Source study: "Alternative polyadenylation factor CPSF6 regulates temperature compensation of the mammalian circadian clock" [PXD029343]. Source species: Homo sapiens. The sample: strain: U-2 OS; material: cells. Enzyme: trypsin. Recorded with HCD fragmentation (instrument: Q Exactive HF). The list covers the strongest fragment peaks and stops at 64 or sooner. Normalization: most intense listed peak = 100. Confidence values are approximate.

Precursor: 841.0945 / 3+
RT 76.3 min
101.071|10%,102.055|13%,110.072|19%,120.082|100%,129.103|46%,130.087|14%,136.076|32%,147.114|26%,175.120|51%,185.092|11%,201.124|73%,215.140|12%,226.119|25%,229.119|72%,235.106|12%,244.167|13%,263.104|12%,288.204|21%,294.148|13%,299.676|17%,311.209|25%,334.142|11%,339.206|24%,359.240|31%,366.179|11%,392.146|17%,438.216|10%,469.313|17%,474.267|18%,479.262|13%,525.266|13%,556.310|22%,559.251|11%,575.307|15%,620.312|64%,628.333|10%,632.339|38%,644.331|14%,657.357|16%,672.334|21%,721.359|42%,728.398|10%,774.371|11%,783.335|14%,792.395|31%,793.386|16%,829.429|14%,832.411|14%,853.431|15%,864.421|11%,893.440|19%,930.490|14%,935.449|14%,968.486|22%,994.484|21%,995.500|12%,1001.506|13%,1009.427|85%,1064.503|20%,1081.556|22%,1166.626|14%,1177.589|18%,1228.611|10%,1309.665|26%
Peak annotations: 147.114 -> y1 +K, 294.148 -> y2 +M(+15.99), 620.312 -> y5 +PTQ, 721.359 -> y6 +T, 792.395 -> y7 +A, 893.440 -> y8 +T, 994.484 -> y9 +T, 229.119 -> b2 +DL, 1081.556 -> b10, 1309.665 -> b12 +ID, 129.103 -> y1-H2O, 130.087 -> y1-NH3, 556.310 -> y5-CH4SO, 657.357 -> y6-CH4SO, 728.398 -> y7-CH4SO, 774.371 -> y7-H2O, 438.216 -> y8-H2O^2, 930.490 -> y9-CH4SO, 995.500 -> y18-H2O^2, 201.124 -> a2, 334.142 -> internal-DFA, 101.071 -> immonium Q, 120.082 -> immonium F
Proposed sequence: DLLN(+0.98)GVKPQDIDFATTATPTQM(+15.99)K
Conf.: 80%
Observed mass: 2520.262 Da